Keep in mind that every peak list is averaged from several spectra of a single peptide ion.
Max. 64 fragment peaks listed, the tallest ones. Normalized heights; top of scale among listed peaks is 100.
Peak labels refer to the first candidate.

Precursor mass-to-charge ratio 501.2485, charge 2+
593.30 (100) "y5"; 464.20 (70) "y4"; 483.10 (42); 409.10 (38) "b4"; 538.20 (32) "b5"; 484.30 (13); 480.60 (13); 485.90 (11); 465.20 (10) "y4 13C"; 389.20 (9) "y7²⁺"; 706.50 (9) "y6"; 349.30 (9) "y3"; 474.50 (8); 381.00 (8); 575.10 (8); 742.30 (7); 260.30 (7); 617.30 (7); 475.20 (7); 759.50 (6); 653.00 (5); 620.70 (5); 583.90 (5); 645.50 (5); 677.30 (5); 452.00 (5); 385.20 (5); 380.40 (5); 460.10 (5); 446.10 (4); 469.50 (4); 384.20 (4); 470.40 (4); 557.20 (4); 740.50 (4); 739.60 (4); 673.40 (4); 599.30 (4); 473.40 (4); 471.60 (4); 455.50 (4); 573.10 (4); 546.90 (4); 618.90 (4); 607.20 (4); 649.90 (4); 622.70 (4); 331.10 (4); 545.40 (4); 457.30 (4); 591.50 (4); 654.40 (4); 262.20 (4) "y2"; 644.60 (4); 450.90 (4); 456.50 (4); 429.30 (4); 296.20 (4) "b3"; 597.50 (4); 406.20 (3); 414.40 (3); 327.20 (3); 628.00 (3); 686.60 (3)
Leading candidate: Q[Gln->pyro-Glu]LALEDSSR, probability 99%
Mods: cyclisation to pyroglutamate on Q1; Elemental formula: C41H68N12O17; Calculated monoisotopic mass: 1000.4825 Da; Backbone bonds with an ion: 6 of 8; Protein: Protein disulfide-isomerase C17H9.14c (SPAC17H9.14c, O13811); Species: Schizosaccharomyces pombe

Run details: The biological material was derived from Schizosaccharomyces pombe. Fragmentation type: CID. Expect fragment mass errors of up to 0.5 m/z.